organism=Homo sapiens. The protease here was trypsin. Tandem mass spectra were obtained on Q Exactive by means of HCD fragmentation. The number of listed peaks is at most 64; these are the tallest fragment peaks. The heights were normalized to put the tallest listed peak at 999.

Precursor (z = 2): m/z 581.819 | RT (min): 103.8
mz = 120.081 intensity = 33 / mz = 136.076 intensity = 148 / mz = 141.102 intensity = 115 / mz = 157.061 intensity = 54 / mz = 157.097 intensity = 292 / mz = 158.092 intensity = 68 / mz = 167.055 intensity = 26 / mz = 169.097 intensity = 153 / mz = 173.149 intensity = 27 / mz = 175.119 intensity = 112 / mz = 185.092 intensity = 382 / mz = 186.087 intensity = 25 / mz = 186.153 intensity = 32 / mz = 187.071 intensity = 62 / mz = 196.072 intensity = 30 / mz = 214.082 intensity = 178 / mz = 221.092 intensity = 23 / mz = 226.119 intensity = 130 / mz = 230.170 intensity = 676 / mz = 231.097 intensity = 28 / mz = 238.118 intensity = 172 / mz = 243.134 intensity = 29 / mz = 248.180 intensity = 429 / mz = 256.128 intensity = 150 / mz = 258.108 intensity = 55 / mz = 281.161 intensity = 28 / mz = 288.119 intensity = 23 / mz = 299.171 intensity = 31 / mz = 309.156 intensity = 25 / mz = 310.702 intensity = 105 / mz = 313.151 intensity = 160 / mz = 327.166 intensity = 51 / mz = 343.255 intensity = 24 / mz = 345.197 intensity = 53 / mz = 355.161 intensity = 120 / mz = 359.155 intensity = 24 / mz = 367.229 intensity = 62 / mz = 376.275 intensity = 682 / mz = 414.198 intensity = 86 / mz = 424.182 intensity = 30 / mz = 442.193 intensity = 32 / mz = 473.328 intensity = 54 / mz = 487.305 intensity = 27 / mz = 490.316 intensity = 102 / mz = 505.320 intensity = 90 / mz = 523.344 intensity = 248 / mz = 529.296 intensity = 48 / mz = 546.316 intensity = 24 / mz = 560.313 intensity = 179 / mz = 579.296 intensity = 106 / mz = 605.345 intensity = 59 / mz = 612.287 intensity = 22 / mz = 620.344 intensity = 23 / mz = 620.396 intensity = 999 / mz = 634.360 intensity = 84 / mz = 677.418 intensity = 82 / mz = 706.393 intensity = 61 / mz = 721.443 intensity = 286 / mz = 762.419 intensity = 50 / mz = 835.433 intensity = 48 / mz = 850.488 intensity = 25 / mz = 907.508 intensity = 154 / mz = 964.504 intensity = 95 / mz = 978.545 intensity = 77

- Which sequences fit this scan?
  SPAGETPFK[TMT6plex] (confident)

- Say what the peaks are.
  620.40 = y3, 376.28 = y1, 230.17 = intact tag, 185.09 = b2, 157.10 = a2, 721.44 = y4, 523.34 = y2, 238.12 = b3-H2O, 313.15 = b4, 907.51 = y6, 169.10 = PA internal, 256.13 = b3, 226.12 = PAG internal, 355.16 = PAGE internal, 141.10 = PA-CO internal, 414.20 = a5, 978.55 = y7, 187.07 = GE internal, 258.11 = AGE internal, 529.30 = y8-H2O++, 120.08 = immonium F, 442.19 = b5, 424.18 = b5-H2O, 231.10 = ET internal, 850.49 = y5, 359.16 = AGET internal, 288.12 = GET internal

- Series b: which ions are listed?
  b2, b3, b4 and b5.

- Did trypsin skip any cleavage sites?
  None.

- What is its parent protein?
  Protein O-glucosyltransferase 3 (POGLUT3, Q7Z4H8), residues 65 to 73.

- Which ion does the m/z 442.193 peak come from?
  The peak at m/z 442.193 is assigned to b5, which represents the first 5 residues (SPAGE), charge 1+.